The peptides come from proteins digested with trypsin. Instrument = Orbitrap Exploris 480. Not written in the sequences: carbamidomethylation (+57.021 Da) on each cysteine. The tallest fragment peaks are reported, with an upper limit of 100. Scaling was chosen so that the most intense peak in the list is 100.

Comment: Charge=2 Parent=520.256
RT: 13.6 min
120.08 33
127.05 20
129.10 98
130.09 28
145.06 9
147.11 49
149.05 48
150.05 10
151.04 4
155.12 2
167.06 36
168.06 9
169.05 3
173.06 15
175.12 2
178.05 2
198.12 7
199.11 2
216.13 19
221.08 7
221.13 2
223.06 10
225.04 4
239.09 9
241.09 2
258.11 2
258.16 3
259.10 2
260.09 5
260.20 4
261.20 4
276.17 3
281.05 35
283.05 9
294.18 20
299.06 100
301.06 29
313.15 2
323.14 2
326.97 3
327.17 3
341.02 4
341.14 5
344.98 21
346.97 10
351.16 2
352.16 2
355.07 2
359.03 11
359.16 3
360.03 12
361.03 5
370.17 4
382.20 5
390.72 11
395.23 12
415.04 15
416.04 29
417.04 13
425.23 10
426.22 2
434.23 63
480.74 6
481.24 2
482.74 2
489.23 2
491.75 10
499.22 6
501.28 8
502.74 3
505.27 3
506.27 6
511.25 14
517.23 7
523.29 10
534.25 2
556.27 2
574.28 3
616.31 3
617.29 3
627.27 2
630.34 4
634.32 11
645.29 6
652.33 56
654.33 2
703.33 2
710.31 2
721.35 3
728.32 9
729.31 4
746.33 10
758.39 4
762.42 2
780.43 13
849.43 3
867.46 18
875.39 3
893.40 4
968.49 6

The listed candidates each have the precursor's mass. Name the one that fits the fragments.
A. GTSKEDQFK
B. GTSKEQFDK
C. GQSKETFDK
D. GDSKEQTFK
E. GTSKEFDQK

GDSKEQTFK, option D. Matched b and y fragment ions: 5 for A, 3 for B, 3 for C, 15 for D and 3 for E.

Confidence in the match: confident, 99%
Peak labels: 129.10 [y1-H2O]; 434.23 [y7++]; 652.33 [y5]; 147.11 [y1]; 120.08 [F immonium]; 130.09 [y1-NH3]; 294.18 [y2]; 216.13 [internal SK]; 867.46 [y7]; 173.06 [b2]; 511.25 [p-H2O++]; 780.43 [y6]; 395.23 [y3]; 390.72 [y6++]; 634.32 [y5-H2O]; 425.23 [y7-H2O++]; 523.29 [y4]; 746.33 [b7]; 491.75 [y8++]; 728.32 [b7-H2O]; 145.06 [a2]; 198.12 [internal SK-H2O]; 517.23 [b5]; 506.27 [y4-NH3]; 499.22 [b5-H2O]; 645.29 [b6]; 382.20 [y6-NH3++]; 341.14 [internal EQT-H2O]; 370.17 [b4-H2O]; 893.40 [b8]; 276.17 [y2-H2O]; 359.16 [internal EQT]; 617.29 [a6]; 875.39 [b8-H2O]; 482.74 [y8-H2O++]; 489.23 [a5]; 258.11 [internal EQ]; 762.42 [y6-H2O]